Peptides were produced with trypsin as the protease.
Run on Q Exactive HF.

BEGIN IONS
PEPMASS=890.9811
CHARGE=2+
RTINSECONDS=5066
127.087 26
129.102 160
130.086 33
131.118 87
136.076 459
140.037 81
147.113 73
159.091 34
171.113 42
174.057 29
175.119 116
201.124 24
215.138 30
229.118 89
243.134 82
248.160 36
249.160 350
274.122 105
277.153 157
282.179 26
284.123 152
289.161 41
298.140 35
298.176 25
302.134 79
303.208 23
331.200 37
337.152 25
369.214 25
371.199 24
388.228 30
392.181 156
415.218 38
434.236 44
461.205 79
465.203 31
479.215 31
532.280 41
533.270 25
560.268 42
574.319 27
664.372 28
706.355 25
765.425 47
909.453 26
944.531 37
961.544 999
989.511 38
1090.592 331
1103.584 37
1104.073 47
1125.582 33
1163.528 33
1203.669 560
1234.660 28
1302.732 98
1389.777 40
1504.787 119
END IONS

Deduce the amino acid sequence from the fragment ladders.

Precursor neutral mass is 1779.948 Da (m/z 890.9811, charge state 2+).

Here is the y series, read from the C-terminus and starting from water plus a proton (19.018):
y1 175.119: +156.101 = R
y ion 289.161: +114.042 = perhaps N, or G + G
y ion 388.228: +99.067 = V
y ion 664.372: +276.144 = tentatively L/I + Y, order unknown
y ion 765.425: +101.053 = T
y ion 961.544: +196.119 = tentatively P + V, order unknown
y ion 1090.592: +129.048 = E
y ion 1203.669: +113.077 = L/I
y ion 1302.732: +99.063 = V
y ion 1389.777: +87.045 = S
y ion 1504.787: +115.010 = D
Subtracting the last y ion from MH+: 276.17 = an open gap

The b series goes from the N-terminus, and its starting value is a proton (1.007):
b2 277.153: +276.146 = tentatively L/I + Y, order unknown
b3 392.181: +115.028 = D
b4 479.215: +87.034 = S

These singly charged ions give only part of the sequence: [gap 276.146]DSVLE[gap 196.119]T[gap 276.144]V[gap 114.042]R. L is written for L/I.

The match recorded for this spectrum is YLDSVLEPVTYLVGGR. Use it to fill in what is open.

276.146: YL, 276.147 by calculation
196.119: PV, 196.121 by calculation
276.144: YL, 276.147 by calculation
114.042: GG, 114.043 by calculation
Calculated mass 1779.941 Da; observed 1779.948 Da.

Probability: 0.99
Fragment annotation: 136.076 [immonium Y], 175.119 [y1], 201.124 [VT internal], 215.138 [LE-CO internal], 229.118 [LD internal], 243.134 [LE internal], 249.160 [a2], 277.153 [b2], 284.123 [DSV-H2O internal], 289.161 [y3], 298.176 [PVT internal], 302.134 [DSV internal], 371.199 [y4-NH3], 388.228 [y4], 392.181 [b3], 415.218 [LDSV internal], 461.205 [b4-H2O], 479.215 [b4], 560.268 [b5-H2O], 574.319 [PVTYL internal], 664.372 [y6], 765.425 [y7], 944.531 [y9-NH3], 961.544 [y9], 1090.592 [y10], 1203.669 [y11], 1302.732 [y12], 1389.777 [y13], 1504.787 [y14]